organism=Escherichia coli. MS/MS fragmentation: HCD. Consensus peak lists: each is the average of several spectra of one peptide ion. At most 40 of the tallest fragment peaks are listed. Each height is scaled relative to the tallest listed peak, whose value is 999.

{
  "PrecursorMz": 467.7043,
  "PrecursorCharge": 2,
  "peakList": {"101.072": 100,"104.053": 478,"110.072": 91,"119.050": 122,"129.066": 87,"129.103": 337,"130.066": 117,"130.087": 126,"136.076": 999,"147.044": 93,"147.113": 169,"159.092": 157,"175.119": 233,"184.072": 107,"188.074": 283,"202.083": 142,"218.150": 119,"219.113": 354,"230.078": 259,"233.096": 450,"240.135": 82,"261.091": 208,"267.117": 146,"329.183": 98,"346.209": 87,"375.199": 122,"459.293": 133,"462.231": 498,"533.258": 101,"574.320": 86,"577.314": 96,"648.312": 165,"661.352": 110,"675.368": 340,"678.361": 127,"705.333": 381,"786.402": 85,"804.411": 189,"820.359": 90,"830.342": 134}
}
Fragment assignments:
175.119,y1
375.199,y3
462.231,y4
648.312,y5
705.333,y6
820.359,y7
230.078,b2
202.083,a2
159.092,immonium W
Proposed peptide: NDGWSAER (99%)
Mods: none | Formula: C38H55N13O15 | Monoisotopic mass: 933.3941 Da | Share of listed intensity explained: 25% | Bond coverage: 6 of 7 | Order not fixed by the main ion series: A6-E7